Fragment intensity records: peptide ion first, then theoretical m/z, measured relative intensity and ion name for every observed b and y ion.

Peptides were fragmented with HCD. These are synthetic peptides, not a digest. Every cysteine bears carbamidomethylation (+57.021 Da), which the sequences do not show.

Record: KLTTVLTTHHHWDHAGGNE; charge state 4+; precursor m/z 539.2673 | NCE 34
148.060, 999 [y(1)]
242.186, 363 [b(2)]
262.103, 68 [y(2)]
343.234, 159 [b(3)]
379.245, 45 [b(7)++]
444.282, 318 [b(4)]
447.183, 45 [y(5)]
498.298, 45 [b(9)++]
511.707, 23 [y(9)++]
543.350, 522 [b(5)]
566.827, 45 [b(10)++]
569.962, 114 [b(14)+++]
580.237, 23 [y(10)++]
584.242, 45 [y(6)]
593.641, 68 [b(15)+++]
612.648, 68 [b(16)+++]
631.655, 114 [b(17)+++]
635.357, 45 [b(11)++]
648.766, 68 [y(11)++]
656.434, 91 [b(6)]
669.670, 114 [b(18)+++]
699.269, 68 [y(7)]
749.814, 136 [y(13)++]
785.910, 91 [b(13)++]
806.356, 91 [y(14)++]
854.439, 68 [b(14)++]
995.588, 45 [b(9)]
1022.407, 45 [y(9)]
1159.466, 23 [y(10)]

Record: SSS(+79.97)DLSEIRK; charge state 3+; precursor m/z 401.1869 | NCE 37
147.113, 380 [y(1)]
175.071, 30 [b(2)]
208.653, 40 [y(3)++]
303.214, 220 [y(2)]
316.690, 90 [y(5)++]
373.232, 90 [y(6)++]
416.298, 529 [y(3)]
545.341, 370 [y(4)]
632.373, 999 [y(5)]
745.457, 240 [y(6)]
860.484, 80 [y(7)]

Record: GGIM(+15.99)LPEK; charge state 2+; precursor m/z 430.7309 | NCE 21
115.050, 60 [b(2)]
147.113, 140 [y(1)]
228.134, 200 [b(3)]
276.155, 50 [y(2)]
317.167, 50 [y(5)++]
373.208, 500 [y(3)]
373.709, 549 [y(6)++]
375.170, 220 [b(4)]
402.220, 170 [y(7)++]
486.292, 380 [y(4)]
488.254, 170 [b(5)]
585.307, 20 [b(6)]
633.328, 999 [y(5)]
714.349, 80 [b(7)]
746.412, 130 [y(6)]

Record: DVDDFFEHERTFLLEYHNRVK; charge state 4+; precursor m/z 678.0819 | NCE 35
147.113, 357 [y(1)]
215.103, 999 [b(2)]
327.196, 428 [y(5)++]
330.130, 214 [b(3)]
402.282, 71 [y(3)]
408.727, 500 [y(6)++]
445.157, 143 [b(4)]
473.249, 143 [y(7)++]
516.325, 428 [y(4)]
529.791, 143 [y(8)++]
614.664, 214 [y(14)+++]
653.384, 500 [y(5)]
657.678, 214 [y(15)+++]
706.701, 428 [y(16)+++]
755.724, 357 [y(17)+++]
788.441, 143 [y(12)++]
794.066, 285 [y(18)+++]
816.448, 357 [y(6)]
832.408, 928 [y(19)+++]
852.963, 143 [y(13)++]
921.492, 285 [y(14)++]
945.490, 285 [y(7)]
986.013, 214 [y(15)++]
1058.574, 143 [y(8)]
1059.548, 285 [y(16)++]

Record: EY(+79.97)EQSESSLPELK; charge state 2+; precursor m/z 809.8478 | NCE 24
147.113, 110 [y(1)]
260.197, 80 [y(2)]
373.080, 110 [b(2)]
389.239, 40 [y(3)]
486.292, 999 [y(4)]
502.122, 80 [b(3)]
599.376, 110 [y(5)]
630.181, 70 [b(4)]
686.408, 120 [y(6)]
717.213, 30 [b(5)]
773.440, 390 [y(7)]
846.255, 30 [b(6)]
902.483, 190 [y(8)]
933.287, 20 [b(7)]
989.515, 430 [y(9)]
1117.573, 110 [y(10)]
1133.403, 60 [b(9)]
1246.616, 140 [y(11)]

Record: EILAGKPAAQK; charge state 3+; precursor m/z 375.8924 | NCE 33
147.113, 130 [y(1)]
243.134, 50 [b(2)]
257.653, 100 [y(5)++]
275.171, 60 [y(2)]
321.700, 50 [y(6)++]
346.208, 140 [y(3)]
350.211, 50 [y(7)++]
385.730, 310 [y(8)++]
417.246, 100 [y(4)]
442.272, 70 [y(9)++]
514.298, 999 [y(5)]
642.393, 30 [y(6)]
699.415, 140 [y(7)]
770.452, 80 [y(8)]

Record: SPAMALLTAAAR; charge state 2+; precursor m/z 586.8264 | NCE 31
175.119, 100 [y(1)]
185.092, 350 [b(2)]
246.156, 30 [y(2)]
256.129, 749 [b(3)]
317.193, 60 [y(3)]
387.170, 180 [b(4)]
388.230, 150 [y(4)]
458.207, 240 [b(5)]
489.278, 470 [y(5)]
543.310, 200 [y(11)++]
571.291, 140 [b(6)]
602.362, 699 [y(6)]
684.375, 30 [b(7)]
715.446, 739 [y(7)]
786.483, 999 [y(8)]
856.460, 10 [b(9)]
917.524, 509 [y(9)]
988.561, 410 [y(10)]
1085.614, 10 [y(11)]

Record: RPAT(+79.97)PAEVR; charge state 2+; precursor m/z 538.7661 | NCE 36
175.119, 360 [y(1)]
254.161, 440 [b(2)]
274.187, 929 [y(2)]
325.198, 50 [b(3)]
571.320, 999 [y(5)]
803.345, 70 [b(7)]

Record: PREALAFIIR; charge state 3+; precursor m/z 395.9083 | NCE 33
175.119, 559 [y(1)]
192.106, 60 [b(3)++]
201.147, 20 [y(3)++]
227.624, 150 [b(4)++]
254.161, 140 [b(2)]
274.681, 30 [y(4)++]
284.166, 20 [b(5)++]
288.203, 689 [y(2)]
383.204, 230 [b(3)]
401.287, 999 [y(3)]
454.241, 949 [b(4)]
548.355, 949 [y(4)]
567.325, 759 [b(5)]
619.393, 529 [y(5)]
638.362, 599 [b(6)]
732.477, 10 [y(6)]
785.430, 110 [b(7)]

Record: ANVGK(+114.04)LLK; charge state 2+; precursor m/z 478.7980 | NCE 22
147.113, 210 [y(1)]
186.087, 709 [b(2)]
260.197, 120 [y(2)]
285.156, 240 [b(3)]
342.177, 20 [b(4)]
373.281, 90 [y(3)]
386.258, 140 [y(6)++]
443.279, 190 [y(7)++]
584.315, 50 [b(5)]
615.419, 70 [y(4)]
672.440, 999 [y(5)]
697.399, 70 [b(6)]
771.509, 629 [y(6)]
810.483, 190 [b(7)]
885.552, 30 [y(7)]

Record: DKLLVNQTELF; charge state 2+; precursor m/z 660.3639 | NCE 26
166.086, 539 [y(1)]
244.129, 100 [b(2)]
279.170, 509 [y(2)]
357.213, 90 [b(3)]
406.237, 20 [b(7)++]
408.213, 30 [y(3)]
456.761, 60 [b(8)++]
470.297, 260 [b(4)]
509.261, 50 [y(4)]
521.282, 90 [b(9)++]
569.366, 400 [b(5)]
577.824, 30 [b(10)++]
637.319, 20 [y(5)]
683.409, 60 [b(6)]
751.362, 120 [y(6)]
811.467, 110 [b(7)]
850.430, 50 [y(7)]
912.515, 120 [b(8)]
963.515, 20 [y(8)]
1041.557, 999 [b(9)]
1076.599, 20 [y(9)]
1154.642, 410 [b(10)]

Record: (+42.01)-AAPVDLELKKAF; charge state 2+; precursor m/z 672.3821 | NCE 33
166.086, 80 [y(1)]
185.092, 110 [b(2)]
237.123, 110 [y(2)]
282.145, 140 [b(3)]
365.218, 220 [y(3)]
381.213, 30 [b(4)]
424.766, 20 [y(7)++]
482.279, 70 [y(8)++]
493.313, 130 [y(4)]
496.240, 40 [b(5)]
531.813, 60 [y(9)++]
580.340, 999 [y(10)++]
589.843, 10 [b(11)++]
606.397, 110 [y(5)]
609.324, 20 [b(6)]
615.858, 180 [y(11)++]
735.440, 90 [y(6)]
848.524, 90 [y(7)]
963.551, 210 [y(8)]
1062.619, 80 [y(9)]
1107.641, 10 [b(10)]
1159.672, 100 [y(10)]

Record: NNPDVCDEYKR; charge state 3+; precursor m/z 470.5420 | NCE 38
175.119, 812 [y(1)]
229.093, 239 [b(2)]
233.642, 198 [y(3)++]
298.164, 31 [y(4)++]
303.214, 302 [y(2)]
355.677, 52 [y(5)++]
435.692, 520 [y(6)++]
466.277, 552 [y(3)]
485.227, 219 [y(7)++]
542.740, 187 [y(8)++]
591.266, 177 [y(9)++]
595.320, 572 [y(4)]
710.347, 624 [y(5)]
870.377, 999 [y(6)]
969.446, 427 [y(7)]
1084.473, 500 [y(8)]

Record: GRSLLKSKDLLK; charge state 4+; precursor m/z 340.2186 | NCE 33
147.113, 579 [y(1)]
214.130, 370 [b(2)]
260.197, 340 [y(2)]
301.162, 879 [b(3)]
352.221, 70 [y(6)++]
371.732, 70 [b(7)++]
373.281, 110 [y(3)]
414.246, 999 [b(4)]
435.780, 30 [b(8)++]
488.308, 170 [y(4)]
493.293, 40 [b(9)++]
527.330, 280 [b(5)]
616.403, 60 [y(5)]
655.425, 160 [b(6)]
703.435, 330 [y(6)]
831.530, 40 [y(7)]
870.552, 20 [b(8)]